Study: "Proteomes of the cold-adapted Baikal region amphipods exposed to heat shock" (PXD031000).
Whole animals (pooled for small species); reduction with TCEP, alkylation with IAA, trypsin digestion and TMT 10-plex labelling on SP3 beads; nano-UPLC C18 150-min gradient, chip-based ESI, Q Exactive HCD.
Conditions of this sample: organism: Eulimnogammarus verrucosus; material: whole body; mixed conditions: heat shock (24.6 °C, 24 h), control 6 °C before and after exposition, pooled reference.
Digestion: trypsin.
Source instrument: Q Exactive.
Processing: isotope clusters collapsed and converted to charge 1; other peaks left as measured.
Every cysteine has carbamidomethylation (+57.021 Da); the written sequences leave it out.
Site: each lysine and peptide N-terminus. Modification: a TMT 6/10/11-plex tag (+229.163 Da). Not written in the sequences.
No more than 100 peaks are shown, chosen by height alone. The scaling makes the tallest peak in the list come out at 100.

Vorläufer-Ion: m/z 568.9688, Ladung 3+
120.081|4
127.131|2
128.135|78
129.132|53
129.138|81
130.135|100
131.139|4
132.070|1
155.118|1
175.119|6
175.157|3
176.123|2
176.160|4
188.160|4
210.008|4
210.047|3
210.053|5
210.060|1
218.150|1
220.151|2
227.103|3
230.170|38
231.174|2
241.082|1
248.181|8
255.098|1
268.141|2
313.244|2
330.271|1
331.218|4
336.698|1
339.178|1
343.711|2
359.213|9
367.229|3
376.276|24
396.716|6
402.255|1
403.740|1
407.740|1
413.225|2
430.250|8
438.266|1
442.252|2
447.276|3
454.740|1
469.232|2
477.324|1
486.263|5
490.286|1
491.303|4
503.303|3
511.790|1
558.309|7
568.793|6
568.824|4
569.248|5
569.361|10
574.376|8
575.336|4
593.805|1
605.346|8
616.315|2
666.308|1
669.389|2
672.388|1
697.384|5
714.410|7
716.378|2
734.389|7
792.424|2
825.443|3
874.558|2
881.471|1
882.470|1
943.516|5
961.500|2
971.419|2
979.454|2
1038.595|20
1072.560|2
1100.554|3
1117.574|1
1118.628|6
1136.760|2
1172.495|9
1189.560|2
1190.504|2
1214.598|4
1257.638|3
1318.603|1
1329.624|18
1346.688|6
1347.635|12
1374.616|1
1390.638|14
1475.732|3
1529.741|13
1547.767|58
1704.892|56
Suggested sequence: EAQRQEENDK (0.99)
PTMs: only the fixed ones; Molecular formula: C64[13C]8H119N19[15N]2O26; Monoisotopic mass: 1703.8844 Da; Explained intensity: 65%; Backbone bonds with an ion: 8 of 9; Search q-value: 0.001; Measured neutral mass: 1703.885 Da; Order taken from the database: Q5-E6
Marked peaks: reporter (127.131), reporter (128.135), reporter (129.132), reporter (129.138), reporter (130.135), reporter (131.139), whole tag (230.170), whole tag 13C (231.174), a1 (331.218), b1 (359.213), y1 (376.276), a2 (402.255), b5-NH3 2+ (413.225), b2 (430.250), b6 2+ (486.263), y2 (491.303), b3 (558.309), y3 (605.346), b4-NH3 (697.384), b4 (714.410), y4-H2O (716.378), y4 (734.389), b5-NH3 (825.443), a7 (1072.560), b7 (1100.554), b8 (1214.598), y8-H2O (1257.638), b9 (1329.624), y9 (1346.688), precursor (1704.892)